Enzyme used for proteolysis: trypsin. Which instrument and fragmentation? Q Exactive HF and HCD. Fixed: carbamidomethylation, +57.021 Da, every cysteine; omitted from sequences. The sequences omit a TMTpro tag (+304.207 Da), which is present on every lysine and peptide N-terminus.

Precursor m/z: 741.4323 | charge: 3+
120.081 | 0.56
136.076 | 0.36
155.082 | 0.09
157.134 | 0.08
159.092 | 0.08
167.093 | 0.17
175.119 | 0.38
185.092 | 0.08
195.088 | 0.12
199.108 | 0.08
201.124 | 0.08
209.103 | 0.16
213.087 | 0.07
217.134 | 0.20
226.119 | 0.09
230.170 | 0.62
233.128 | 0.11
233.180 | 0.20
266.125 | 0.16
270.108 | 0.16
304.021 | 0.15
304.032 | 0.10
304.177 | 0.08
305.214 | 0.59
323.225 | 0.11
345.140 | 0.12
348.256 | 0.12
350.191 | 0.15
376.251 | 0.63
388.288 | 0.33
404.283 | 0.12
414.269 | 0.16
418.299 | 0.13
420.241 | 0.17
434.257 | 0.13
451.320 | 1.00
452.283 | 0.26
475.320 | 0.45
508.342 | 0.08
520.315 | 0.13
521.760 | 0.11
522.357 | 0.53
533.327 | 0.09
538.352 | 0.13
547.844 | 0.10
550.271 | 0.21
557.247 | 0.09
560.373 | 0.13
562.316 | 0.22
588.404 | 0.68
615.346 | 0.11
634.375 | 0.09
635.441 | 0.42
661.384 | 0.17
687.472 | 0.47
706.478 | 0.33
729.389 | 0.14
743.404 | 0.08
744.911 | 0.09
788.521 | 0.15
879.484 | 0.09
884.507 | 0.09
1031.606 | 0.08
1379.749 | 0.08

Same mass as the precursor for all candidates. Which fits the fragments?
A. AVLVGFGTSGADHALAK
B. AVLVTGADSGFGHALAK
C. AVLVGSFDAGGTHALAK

It's B: AVLVTGADSGFGHALAK. Matched b and y ions stand at 9 for A, 11 for B and 9 for C.

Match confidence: 99%
Annotated peaks:
451.32,y1
522.36,y2
635.44,y3
706.48,y4
376.25,b1
475.32,b2
588.40,b3
687.47,b4
788.52,b5
1031.61,b8
1379.75,b12
348.26,a1
167.09,internal GH-CO
195.09,internal GH
201.12,internal VT
209.10,internal HA
266.13,internal GHA
345.14,internal TGAD
120.08,imm(F)
305.21,whole tag